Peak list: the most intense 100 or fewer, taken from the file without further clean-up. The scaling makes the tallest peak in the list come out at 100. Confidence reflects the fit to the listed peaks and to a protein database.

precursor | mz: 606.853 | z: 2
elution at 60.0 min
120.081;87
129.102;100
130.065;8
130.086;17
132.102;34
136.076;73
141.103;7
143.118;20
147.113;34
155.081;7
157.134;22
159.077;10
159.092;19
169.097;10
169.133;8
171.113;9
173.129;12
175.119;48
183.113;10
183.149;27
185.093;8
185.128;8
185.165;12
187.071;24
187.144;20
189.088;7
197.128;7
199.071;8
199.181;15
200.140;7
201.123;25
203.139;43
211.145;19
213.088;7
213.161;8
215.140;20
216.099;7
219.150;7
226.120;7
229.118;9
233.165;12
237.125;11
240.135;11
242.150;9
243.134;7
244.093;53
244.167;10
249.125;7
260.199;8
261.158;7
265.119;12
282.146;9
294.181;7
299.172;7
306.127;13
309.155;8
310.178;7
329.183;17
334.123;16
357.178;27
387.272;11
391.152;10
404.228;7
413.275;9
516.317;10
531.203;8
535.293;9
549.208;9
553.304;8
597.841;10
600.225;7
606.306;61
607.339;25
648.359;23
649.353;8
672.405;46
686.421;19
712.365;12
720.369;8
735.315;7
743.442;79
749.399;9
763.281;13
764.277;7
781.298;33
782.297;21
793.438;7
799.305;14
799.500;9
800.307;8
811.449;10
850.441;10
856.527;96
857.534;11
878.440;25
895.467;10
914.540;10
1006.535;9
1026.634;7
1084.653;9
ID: DAGIIAGLN(deam)VLR (good)
Formula: C53H93N15O17
Share of listed intensity explained: 25%
Backbone bonds with an ion: 7 of 11
Residues whose order the peaks leave open: D1-A2, G7-N9, V10-L11
Fragment annotation:
  159.077 a2
  175.119 y1
  187.071 b2
  216.099 a3
  242.150 internal-AGI
  244.093 b3
  329.183 a4
  357.178 b4
  387.272 y3
  597.841 precursor-H2O++
  672.405 y6
  743.442 y7
  856.527 y8
  857.534 y8 isotope
  1026.634 y10

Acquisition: Sample details: organism: Pseudodiploria strigosa; material: coral nubbin (tissue with skeleton). The proteins underwent trypsin digestion. Acquisition was done on Orbitrap Fusion Lumos.